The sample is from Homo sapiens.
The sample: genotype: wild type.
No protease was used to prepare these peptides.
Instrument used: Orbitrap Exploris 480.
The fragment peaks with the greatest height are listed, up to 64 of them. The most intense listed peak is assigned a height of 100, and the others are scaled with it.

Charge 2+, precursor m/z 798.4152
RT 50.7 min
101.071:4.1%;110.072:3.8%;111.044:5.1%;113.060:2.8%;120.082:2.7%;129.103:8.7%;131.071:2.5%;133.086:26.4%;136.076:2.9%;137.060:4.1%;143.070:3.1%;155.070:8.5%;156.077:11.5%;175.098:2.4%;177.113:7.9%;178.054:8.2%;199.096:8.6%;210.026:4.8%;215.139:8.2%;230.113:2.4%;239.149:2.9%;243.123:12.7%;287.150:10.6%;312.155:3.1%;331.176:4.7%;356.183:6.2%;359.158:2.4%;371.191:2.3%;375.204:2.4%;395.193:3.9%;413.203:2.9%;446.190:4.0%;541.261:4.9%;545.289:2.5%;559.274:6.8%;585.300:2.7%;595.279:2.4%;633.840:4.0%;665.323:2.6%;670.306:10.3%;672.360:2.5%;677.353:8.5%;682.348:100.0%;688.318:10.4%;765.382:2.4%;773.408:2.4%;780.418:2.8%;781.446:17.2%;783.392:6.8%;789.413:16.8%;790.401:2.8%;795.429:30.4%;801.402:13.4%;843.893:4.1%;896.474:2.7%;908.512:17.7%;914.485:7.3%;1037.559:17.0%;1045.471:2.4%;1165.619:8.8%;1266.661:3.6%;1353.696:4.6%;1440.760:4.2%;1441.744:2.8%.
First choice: ELSTQEIIPC[+57.0215]RIH
Confidence in the match: confident, 99%
PTMs: carbamidomethylation on C10 | Elemental formula: C68H114N20O22S | Monoisotopic mass: 1594.8137 Da | Bonds covered: 9 of 12 | Source protein: Retinoic acid receptor responder protein 1 (RARRES1, P49788) | Protein positions: 241-253 | Protein's organism: Homo sapiens | Observed mass: 1594.816 Da | Order not fixed by the main ion series: E1-L2, C10-I12
Explained peaks: 101.071 = Q immonium, 110.072 = H immonium, 156.077 = y1, 215.139 = a2, 230.113 = int. TQ, 312.155 = b3-H2O, 359.158 = int. TQE, 371.191 = int. QEI, 413.203 = b4-H2O, 446.190 = int. STQE, 541.261 = b5-H2O, 559.274 = b5, 585.300 = y4, 633.840 = y10++, 665.323 = y5-NH3, 670.306 = b6-H2O, 677.353 = y11++, 682.348 = y5, 688.318 = b6, 773.408 = a7, 783.392 = b7-H2O, 789.413 = prec-H2O++, 795.429 = y6, 801.402 = b7, 896.474 = b8-H2O, 908.512 = y7, 914.485 = b8, 1037.559 = y8, 1165.619 = y9, 1266.661 = y10, 1353.696 = y11, 1440.760 = b12